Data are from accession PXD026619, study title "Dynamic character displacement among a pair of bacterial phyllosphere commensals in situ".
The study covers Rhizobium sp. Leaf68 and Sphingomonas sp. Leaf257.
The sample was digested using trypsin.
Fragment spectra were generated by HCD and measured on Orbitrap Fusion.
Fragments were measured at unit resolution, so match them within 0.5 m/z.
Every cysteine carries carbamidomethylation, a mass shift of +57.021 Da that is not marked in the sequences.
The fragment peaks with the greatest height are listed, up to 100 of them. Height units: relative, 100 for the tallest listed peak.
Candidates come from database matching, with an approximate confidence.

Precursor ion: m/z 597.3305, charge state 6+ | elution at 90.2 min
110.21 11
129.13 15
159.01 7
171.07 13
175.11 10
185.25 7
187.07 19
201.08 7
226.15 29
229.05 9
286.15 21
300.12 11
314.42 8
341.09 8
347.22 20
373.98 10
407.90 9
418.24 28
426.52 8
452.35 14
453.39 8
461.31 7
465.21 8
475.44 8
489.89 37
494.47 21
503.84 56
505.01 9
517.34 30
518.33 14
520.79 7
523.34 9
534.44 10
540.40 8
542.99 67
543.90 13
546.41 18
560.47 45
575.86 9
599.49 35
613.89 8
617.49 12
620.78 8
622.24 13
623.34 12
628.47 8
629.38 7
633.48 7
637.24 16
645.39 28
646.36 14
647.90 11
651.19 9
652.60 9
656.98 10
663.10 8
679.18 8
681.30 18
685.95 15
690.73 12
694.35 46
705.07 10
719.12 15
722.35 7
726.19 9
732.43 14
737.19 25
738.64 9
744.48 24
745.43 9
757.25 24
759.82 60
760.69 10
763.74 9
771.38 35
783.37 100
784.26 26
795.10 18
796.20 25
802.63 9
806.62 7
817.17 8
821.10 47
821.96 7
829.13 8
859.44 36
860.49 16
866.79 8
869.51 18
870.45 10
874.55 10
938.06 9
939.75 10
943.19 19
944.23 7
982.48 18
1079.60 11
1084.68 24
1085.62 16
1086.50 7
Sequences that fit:
1. LGEVVHEAFHIATSGRPGPVVIDIPKDVQVATAR: confident
Elemental formula: C160H260N46O47; Theoretical neutral mass: 3577.9369 Da; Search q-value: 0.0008; Measured neutral mass: 3577.939 Da; Order taken from the database: L1-G2, V4-F9, T13-R16, P17-I22, T32-A33
Peak labels:
* 175.11 = y1
* 347.22 = y3
* 418.24 = y4
* 517.34 = y5
* 645.39 = y6
* 744.48 = y7
* 859.44 = y8
* 494.47 = y9++
* 1084.68 = y10
* 542.99 = y10++
* 599.49 = y11++
* 656.98 = y12++
* 938.06 = y18++
* 759.82 = y22+++
* 783.37 = y23+++
* 821.10 = y24+++
* 171.07 = b2
* 300.12 = b3
* 982.48 = b9
* 560.47 = b10++
* 110.21 = immonium H
* 518.33 = y5 iso1
* 646.36 = y6 iso1
* 745.43 = y7 iso1
* 860.49 = y8 iso1
* 1085.62 = y10 iso1